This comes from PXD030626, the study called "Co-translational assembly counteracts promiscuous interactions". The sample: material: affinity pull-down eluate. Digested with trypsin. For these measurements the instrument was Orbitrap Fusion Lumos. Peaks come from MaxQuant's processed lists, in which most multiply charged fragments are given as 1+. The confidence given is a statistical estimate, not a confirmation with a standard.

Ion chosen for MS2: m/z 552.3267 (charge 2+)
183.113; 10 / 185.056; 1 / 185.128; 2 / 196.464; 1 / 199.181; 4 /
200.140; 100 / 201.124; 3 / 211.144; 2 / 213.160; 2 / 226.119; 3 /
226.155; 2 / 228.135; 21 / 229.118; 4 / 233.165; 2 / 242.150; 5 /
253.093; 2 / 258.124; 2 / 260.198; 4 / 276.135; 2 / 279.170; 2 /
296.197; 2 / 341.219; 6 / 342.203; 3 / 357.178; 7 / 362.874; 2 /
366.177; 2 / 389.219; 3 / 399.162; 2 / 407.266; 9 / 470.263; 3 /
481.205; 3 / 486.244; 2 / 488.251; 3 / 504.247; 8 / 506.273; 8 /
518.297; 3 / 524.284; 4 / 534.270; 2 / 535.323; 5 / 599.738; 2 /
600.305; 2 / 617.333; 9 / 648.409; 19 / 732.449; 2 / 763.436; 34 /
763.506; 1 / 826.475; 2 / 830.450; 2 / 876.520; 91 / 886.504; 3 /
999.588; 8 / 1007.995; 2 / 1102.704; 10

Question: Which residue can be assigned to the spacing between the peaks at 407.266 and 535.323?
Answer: Subtraction gives 128.057, which matches the residue mass of glutamine (Q) (128.059).

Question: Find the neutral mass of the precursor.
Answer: 1102.639 Da, where the mass equals 2 times (m/z − 1.00728).

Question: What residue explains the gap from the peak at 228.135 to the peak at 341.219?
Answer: Gap 113.084: leucine or isoleucine (L/I), residue mass 113.084.

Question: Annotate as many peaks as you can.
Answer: 260.198 y2; 407.266 y3; 535.323 y4; 648.409 y5; 763.436 y6; 876.520 y7; 228.135 b2; 341.219 b3; 518.297 y4-NH3; 200.140 a2; 201.124 int ID-CO; 229.118 int ID; 242.150 int IQ; 276.135 int QF; 342.203 int IID; 357.178 int DIQ; 389.219 int IQF; 470.263 int IDIQ; 504.247 int DIQF

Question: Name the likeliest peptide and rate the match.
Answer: NIIDIQFLK (99%)